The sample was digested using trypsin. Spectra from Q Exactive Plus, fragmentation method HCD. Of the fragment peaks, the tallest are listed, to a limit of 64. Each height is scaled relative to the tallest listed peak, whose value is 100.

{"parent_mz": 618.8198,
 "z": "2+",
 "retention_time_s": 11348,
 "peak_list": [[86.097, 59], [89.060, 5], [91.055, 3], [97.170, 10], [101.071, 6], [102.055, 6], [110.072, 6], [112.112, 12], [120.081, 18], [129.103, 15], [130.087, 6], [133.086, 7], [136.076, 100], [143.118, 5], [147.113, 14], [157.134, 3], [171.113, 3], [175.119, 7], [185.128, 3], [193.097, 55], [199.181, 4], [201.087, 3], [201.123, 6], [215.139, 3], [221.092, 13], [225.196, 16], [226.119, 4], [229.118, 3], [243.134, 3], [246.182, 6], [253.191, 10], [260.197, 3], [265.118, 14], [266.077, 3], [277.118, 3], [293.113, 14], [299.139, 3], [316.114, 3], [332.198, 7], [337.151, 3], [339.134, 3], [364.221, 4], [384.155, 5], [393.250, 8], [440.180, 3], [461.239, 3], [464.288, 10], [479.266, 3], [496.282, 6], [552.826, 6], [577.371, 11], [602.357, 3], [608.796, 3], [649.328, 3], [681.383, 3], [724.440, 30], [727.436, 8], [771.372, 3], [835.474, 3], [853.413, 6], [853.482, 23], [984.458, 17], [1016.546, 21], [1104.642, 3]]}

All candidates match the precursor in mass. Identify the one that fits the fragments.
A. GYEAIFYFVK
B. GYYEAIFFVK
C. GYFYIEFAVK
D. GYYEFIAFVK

Choice D, GYYEFIAFVK. Matched b and y ions by option: 5 for A, 8 for B, 5 for C and 10 for D.

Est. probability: 99%
Peaks accounted for:
147.113: y1
246.182: y2
393.250: y3
464.288: y4
577.371: y5
724.440: y6
853.482: y7
1016.546: y8
221.092: b2
384.155: b3
129.103: y1-H2O
130.087: y1-NH3
835.474: y7-H2O
193.097: a2
157.134: internal IA-CO
185.128: internal IA
265.118: internal YE-CO
277.118: internal EF
293.113: internal YE
332.198: internal FIA
440.180: internal YEF
461.239: internal EFIA
479.266: internal FIAF
86.097: L/I immonium
102.055: E immonium
120.081: F immonium
136.076: Y immonium